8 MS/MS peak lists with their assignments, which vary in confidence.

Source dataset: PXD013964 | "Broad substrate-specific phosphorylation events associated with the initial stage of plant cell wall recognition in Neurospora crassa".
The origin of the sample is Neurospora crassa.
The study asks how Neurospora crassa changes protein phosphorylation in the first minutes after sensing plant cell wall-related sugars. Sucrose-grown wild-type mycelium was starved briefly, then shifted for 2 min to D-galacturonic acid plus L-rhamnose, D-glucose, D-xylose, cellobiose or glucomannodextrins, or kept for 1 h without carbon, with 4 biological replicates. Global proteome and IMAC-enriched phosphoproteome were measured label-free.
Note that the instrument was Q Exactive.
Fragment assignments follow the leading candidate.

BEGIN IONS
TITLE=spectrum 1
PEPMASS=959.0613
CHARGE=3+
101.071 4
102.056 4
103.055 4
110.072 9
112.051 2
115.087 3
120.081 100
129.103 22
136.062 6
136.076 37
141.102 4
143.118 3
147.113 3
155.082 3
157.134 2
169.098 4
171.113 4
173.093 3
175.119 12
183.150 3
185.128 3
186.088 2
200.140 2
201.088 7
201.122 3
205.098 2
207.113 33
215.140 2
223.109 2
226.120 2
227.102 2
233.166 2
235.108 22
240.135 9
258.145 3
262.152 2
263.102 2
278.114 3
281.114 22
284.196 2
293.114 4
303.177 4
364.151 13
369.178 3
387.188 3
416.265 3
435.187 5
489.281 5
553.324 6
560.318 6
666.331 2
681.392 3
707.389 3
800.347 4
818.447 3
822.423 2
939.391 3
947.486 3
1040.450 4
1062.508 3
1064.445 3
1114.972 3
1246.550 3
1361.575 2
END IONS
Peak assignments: nothing assigned
Leading candidate: none found

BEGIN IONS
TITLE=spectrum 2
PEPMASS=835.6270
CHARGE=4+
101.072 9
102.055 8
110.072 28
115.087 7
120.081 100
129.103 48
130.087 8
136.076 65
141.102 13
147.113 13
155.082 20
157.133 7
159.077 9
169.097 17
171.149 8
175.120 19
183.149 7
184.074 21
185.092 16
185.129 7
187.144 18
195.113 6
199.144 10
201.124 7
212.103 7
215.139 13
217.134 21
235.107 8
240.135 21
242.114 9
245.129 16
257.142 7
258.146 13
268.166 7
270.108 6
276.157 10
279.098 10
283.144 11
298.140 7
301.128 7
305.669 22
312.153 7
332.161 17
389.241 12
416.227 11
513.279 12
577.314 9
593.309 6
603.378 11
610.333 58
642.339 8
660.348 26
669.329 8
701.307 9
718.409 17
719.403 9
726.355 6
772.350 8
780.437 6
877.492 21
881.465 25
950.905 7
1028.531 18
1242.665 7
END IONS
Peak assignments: nothing assigned
Leading candidate: not identified

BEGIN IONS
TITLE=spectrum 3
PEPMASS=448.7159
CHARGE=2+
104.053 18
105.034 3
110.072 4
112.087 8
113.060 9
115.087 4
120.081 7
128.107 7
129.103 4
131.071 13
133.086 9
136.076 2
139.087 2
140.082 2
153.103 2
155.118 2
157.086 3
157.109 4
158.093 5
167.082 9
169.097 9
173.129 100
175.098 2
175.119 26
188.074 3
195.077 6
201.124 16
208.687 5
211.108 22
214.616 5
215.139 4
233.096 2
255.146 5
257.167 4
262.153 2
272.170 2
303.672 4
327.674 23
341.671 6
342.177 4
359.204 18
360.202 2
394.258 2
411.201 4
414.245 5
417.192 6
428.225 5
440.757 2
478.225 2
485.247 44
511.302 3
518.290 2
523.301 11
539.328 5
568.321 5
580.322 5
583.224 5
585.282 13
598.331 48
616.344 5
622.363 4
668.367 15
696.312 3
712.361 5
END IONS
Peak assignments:
112.087: imm R-17
157.109: y(1)-18
158.093: y(1)-17
173.129: a(2)
175.119: y(1)
201.124: b(2)
214.616: y(4)-98^2
262.153: y(2)
342.177: y(3)-17
359.204: y(3)
360.202: y(3)+i
428.225: y(4)-98
485.247: y(5)-98
583.224: y(5)
598.331: y(6)-98
696.312: y(6)
Leading candidate: SIIGS(+79.97)PSR, confident
Modifications: phosphorylation on S5; Share of listed intensity explained: 50%; Residues the ladder does not order: S1-I2, G4-S5

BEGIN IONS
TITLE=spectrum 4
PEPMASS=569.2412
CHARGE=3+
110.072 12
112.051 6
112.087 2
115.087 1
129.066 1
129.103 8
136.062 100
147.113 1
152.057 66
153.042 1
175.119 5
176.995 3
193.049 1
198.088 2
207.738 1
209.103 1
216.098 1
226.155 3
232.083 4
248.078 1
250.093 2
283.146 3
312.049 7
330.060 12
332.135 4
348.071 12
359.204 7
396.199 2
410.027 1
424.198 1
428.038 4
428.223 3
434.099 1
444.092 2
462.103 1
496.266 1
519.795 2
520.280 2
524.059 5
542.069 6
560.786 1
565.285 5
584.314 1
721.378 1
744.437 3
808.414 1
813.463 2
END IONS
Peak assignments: nothing assigned
Leading candidate: no confident match

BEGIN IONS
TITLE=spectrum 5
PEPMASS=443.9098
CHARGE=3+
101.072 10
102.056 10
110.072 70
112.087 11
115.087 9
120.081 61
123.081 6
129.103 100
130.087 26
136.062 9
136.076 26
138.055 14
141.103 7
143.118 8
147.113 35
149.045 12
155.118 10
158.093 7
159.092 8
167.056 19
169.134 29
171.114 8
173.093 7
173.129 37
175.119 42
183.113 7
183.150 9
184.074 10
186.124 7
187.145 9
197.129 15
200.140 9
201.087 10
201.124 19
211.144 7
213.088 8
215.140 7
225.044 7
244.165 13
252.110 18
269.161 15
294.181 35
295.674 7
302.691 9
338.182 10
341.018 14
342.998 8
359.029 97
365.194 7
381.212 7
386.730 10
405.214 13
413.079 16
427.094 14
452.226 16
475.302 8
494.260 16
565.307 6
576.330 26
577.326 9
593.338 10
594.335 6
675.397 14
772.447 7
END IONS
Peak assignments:
112.087: imm R-17
120.081: imm F
129.103: y(1)-18
130.087: y(1)-17
147.113: y(1)
173.129: a(2)
183.113: b(2)-18
201.124: b(2)
269.161: y(4)^2
294.181: y(2)
381.212: y(3)
565.307: y(8)^2
Leading candidate: TVRVT(+79.97)RRSFK, tentative; TVRVTRRS(+79.97)FK, doubtful; T(+79.97)VRVTRRSFK, doubtful

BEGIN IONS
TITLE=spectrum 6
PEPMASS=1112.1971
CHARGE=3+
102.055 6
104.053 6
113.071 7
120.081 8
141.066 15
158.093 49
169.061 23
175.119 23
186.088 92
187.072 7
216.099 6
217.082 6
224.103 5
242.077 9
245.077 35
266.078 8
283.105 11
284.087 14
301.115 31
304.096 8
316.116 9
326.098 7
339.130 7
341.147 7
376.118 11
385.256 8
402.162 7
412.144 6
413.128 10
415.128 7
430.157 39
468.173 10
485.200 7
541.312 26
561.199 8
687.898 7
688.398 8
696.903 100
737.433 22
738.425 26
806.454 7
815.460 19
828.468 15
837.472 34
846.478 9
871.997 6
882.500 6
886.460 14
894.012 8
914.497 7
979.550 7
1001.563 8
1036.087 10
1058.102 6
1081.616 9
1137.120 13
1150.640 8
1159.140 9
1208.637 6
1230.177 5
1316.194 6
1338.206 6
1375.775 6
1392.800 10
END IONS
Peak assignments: nothing assigned
Leading candidate: no peptide assigned

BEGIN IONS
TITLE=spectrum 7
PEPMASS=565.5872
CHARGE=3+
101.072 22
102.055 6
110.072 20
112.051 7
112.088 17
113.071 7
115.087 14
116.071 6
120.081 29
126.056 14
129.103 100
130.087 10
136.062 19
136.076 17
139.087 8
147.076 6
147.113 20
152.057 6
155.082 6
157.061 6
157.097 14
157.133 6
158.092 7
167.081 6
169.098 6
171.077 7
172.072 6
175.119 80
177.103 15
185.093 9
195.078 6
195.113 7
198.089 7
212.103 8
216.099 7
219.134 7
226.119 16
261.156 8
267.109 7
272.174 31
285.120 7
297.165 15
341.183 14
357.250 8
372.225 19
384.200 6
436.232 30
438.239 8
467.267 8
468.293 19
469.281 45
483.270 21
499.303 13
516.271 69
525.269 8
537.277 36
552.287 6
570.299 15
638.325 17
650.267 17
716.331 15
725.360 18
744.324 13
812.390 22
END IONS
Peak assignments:
101.072: imm Q
112.088: imm R-17
120.081: imm F
158.092: y(1)-17
175.119: y(1)
198.089: TGG-18 internal
216.099: TGG internal
297.165: b(3)-98
384.200: b(4)-98
436.232: y(4)
483.270: b(5)-98
537.277: y(5)
570.299: b(6)-98
638.325: y(6)
650.267: b(6)-18
725.360: y(7)
812.390: y(8)
Leading candidate: RAS(+79.97)SVSSQSSTTGGFR, leaning; RASS(+79.97)VSSQSSTTGGFR, doubtful

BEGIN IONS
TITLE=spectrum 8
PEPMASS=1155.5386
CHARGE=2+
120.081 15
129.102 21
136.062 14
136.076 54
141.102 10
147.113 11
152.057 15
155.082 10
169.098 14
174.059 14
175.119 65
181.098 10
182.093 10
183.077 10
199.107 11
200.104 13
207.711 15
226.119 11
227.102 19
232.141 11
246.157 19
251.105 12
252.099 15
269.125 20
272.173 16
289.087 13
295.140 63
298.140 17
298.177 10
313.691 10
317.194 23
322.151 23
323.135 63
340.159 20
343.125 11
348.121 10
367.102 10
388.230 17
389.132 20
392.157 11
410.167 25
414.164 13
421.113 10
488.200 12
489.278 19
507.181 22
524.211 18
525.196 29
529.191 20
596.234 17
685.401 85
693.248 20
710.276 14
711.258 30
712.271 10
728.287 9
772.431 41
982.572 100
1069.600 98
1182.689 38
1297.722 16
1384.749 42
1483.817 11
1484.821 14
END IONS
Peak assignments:
175.119: y(1)
182.093: b(2)-18
183.077: b(2)-17
200.104: b(2)
246.157: y(2)
269.125: b(3)-98
298.177: ISP internal
317.194: y(3)
340.159: b(4)-98
367.102: b(3)
388.230: y(4)
389.132: SDAD internal
421.113: b(4)-17
489.278: y(5)
685.401: y(7)
728.287: b(8)-98
772.431: y(8)
982.572: y(10)
1069.600: y(11)
1182.689: y(12)
1297.722: y(13)
1384.749: y(14)
1483.817: y(15)
1484.821: y(15)+i
Leading candidate: QAS(+79.97)ASDADVSDISPLSPVTAAAR via the M+1 peak, fairly confident
Modifications: phosphorylation on S3; Share of listed intensity explained: 49%; Residues the ladder does not order: Q1-A2, A4-D8, P14-L15, P17-V18